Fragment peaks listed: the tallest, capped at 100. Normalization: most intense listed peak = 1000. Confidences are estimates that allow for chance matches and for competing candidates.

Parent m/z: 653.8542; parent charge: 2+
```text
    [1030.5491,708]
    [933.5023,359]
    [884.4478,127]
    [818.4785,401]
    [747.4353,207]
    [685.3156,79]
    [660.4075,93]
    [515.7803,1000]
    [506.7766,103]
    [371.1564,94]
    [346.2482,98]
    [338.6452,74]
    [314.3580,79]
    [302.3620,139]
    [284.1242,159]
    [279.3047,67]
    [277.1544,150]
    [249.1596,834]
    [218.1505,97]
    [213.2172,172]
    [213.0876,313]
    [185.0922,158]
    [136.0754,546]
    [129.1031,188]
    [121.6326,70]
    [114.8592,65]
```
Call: YLPDASSQVKAK (firm)
Modifications: none
Molecular formula: C58H95N15O19
Theoretical neutral mass: 1305.6929 Da
Share of listed intensity explained: 86%
Bond coverage: 7 of 11
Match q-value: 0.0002
Protein match: Non-selective voltage-gated ion channel 1 (POR1, P04840)
Taxon: Saccharomyces cerevisiae
Measured neutral mass: 1305.694 Da
Stretches of unproven order: Y1-L2, S7-V9, A11-K12
Assignments:
y1-H2O: 129.1031
immonium Y: 136.0754
int PD-CO: 185.0922
int PD: 213.0876
y2: 218.1505
a2: 249.1596
b2: 277.1544
int PDA: 284.1242
y3: 346.2482
int PDAS: 371.1564
y10-H2O++: 506.7766
y10++: 515.7803
y6: 660.4075
y7: 747.4353
y8: 818.4785
y9: 933.5023
y10: 1030.5491

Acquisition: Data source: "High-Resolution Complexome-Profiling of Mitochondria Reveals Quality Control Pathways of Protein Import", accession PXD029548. The sample derives from Saccharomyces cerevisiae. Recorded for this sample: material: isolated mitochondria; extract: digitonin-solubilised protein complexes, blue native gel slice; fraction: gel slice 113. The protease here was trypsin. The data come from Orbitrap Exploris 480.